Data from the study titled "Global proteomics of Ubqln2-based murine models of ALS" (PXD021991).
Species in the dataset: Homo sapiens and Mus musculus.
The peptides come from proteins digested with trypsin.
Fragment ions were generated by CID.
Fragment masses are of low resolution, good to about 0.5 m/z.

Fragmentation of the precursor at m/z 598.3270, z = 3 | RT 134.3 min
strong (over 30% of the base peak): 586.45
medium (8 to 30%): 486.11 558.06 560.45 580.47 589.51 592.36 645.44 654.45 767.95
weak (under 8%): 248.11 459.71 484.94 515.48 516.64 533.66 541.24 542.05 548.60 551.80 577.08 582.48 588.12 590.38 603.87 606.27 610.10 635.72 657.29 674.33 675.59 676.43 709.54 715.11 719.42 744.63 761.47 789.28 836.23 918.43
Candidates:
- (tmt)-VISFIENSSTPVDR: 0.90
Modifications: a TMT 6/10/11-plex tag on the N-terminus
Chemical formula: C76[13C]4H130N19[15N]O26
Theoretical neutral mass: 1791.9570 Da
Mass error: +1.2 ppm
Protein match: TBC1 domain family member 23 (Tbc1d23, Q8K0F1)
Position in protein: 505-518
Taxon: Mus musculus
Order not shown by the fragments: V1-I5, P11-R14
Annotated peaks: 486.11 y4; 516.64 b7²⁺; 560.45 b8²⁺; 592.36 prec-H2O³⁺; 603.87 b9²⁺; 645.44 b10-H2O²⁺; 654.45 b10²⁺; 657.29 y6-NH3; 674.33 y6; 789.28 b5; 918.43 b6